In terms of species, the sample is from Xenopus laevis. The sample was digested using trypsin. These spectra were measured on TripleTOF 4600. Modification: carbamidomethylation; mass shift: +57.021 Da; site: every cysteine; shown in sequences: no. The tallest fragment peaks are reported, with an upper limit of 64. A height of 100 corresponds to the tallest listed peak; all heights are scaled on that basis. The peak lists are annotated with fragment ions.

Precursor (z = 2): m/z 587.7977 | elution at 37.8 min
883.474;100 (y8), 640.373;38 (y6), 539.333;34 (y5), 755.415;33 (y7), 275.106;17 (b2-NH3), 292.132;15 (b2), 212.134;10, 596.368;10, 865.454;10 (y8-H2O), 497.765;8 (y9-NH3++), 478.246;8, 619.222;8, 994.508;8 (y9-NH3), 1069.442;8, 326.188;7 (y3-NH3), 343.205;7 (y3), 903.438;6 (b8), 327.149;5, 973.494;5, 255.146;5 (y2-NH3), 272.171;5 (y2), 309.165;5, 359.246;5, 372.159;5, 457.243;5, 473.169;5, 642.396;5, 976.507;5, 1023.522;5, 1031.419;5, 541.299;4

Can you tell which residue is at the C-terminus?
Residue: arginine (R).

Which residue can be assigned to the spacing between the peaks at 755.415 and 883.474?
The gap amounts to 128.059; the matching residue is glutamine (Q) at residue mass 128.059.

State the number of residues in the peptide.
Peptide length = 10 residues.

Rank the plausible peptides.
YQQDTPVAPR
Confidence: 99%

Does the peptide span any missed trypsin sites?
None present.

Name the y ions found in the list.
y2, y3, y5, y6, y7 and y8.

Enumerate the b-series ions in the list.
b2 and b8.